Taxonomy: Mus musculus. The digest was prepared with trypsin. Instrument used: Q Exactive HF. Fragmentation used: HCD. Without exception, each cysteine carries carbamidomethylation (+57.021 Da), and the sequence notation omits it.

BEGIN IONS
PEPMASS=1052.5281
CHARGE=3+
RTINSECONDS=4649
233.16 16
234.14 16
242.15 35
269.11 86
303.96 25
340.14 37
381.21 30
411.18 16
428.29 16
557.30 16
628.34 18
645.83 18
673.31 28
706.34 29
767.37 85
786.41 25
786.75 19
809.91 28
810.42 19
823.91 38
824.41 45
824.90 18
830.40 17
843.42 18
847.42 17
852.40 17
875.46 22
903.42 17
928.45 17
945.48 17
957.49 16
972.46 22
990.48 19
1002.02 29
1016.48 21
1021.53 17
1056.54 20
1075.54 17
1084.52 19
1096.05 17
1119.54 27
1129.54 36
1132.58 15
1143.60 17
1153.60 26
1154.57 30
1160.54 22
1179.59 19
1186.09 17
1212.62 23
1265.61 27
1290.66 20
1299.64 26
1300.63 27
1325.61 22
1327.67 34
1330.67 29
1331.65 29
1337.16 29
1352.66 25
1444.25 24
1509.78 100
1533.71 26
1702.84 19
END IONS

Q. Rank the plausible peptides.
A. MHAAYIRPGGVHQDLPLGLLDDIYEFSK
Confidence: probable, 90%
Alternative assignments: -

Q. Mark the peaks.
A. 234.14 [y2] | 381.21 [y3] | 673.31 [y5] | 786.41 [y6] | 1129.54 [y9] | 1299.64 [y11] | 1509.78 [y13] | 1002.02 [y17^2] | 1444.25 [y26^2] | 269.11 [b2] | 340.14 [b3] | 411.18 [b4] | 843.42 [b7] | 1153.60 [b11] | 1290.66 [b12] | 645.83 [b12^2] | 1533.71 [b14] | 767.37 [b14^2] | 823.91 [b15^2] | 957.49 [b18^2] | 824.41 [b15^2+i]

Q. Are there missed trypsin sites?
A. No, none.

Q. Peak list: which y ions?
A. y2, y3, y5, y6, y9, y11, y13, y17 and y26.

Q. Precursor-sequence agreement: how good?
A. That is an error of -9.0 ppm, since the calculated m/z is 1052.5376.